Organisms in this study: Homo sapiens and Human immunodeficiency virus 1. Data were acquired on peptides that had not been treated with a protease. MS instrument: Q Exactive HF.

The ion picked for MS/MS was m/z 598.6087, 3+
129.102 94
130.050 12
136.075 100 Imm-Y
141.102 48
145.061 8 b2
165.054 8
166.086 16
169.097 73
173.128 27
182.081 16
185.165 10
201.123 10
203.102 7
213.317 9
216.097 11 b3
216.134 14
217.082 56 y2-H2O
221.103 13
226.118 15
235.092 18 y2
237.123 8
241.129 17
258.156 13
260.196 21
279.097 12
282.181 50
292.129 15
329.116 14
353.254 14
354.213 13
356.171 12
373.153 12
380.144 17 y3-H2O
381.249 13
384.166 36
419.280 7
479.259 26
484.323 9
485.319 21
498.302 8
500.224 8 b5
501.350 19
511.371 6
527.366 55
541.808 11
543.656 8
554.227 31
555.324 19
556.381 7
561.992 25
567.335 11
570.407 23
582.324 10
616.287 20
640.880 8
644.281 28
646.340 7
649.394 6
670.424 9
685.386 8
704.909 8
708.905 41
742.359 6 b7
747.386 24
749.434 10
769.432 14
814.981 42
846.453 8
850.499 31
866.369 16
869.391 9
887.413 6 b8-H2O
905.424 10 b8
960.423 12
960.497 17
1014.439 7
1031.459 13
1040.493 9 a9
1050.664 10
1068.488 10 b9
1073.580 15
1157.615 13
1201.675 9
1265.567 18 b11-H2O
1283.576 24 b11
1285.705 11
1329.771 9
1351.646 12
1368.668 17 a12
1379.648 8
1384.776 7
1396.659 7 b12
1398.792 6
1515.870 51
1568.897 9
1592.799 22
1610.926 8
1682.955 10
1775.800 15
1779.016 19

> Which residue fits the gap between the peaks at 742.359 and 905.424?
Here the gap is 163.065, a match for tyrosine (Y) with its residue mass of 163.063.

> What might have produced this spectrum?
  SGAFHNKYYQSIYDT (99%)

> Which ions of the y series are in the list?
y2.

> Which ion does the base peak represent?
At m/z 136.075: Imm-Y, corresponding to the immonium ion of tyrosine.

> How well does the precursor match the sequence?
The calculated m/z equals 598.6092; accordingly, the error equals -0.8 ppm.

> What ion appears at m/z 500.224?
m/z: 500.224 | Ion: b5 | Description: the first 5 residues (SGAFH), charge 1+